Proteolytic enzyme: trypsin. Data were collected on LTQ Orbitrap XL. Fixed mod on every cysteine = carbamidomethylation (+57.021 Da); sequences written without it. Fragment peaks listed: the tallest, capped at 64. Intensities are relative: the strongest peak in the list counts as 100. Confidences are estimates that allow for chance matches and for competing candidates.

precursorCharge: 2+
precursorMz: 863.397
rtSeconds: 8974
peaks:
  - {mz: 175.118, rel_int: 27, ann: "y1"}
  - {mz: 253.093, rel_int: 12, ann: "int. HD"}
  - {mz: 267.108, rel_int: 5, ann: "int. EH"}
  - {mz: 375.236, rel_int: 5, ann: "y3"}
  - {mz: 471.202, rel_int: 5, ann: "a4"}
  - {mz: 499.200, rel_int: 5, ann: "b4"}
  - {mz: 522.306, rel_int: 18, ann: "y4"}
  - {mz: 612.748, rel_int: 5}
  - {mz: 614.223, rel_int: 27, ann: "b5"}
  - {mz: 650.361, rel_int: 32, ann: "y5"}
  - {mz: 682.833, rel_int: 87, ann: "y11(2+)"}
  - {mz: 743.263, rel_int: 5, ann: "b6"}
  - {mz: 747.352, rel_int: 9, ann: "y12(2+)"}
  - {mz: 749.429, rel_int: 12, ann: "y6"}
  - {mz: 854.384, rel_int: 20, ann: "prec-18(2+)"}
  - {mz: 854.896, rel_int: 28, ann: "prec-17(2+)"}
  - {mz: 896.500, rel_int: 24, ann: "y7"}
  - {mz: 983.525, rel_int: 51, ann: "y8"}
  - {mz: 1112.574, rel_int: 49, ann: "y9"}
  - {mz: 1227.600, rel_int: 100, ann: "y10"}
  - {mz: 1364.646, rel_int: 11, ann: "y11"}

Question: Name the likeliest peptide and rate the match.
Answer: MTEHDESFVQFSLR
Posterior probability: 99%

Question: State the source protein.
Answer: Glutamate--cysteine ligase (gshA, Q88R90), residues 452 to 465.

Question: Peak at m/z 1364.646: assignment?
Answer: The signal at m/z 1364.646 is annotated y11: the last 11 residues (HDESFVQFSLR), charge 1+.

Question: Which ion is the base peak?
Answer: m/z 1227.600 is y10: the last 10 residues (DESFVQFSLR), charge 1+.

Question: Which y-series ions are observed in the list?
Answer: y1, y3, y4, y5, y6, y7, y8, y9, y10, y11 and y12.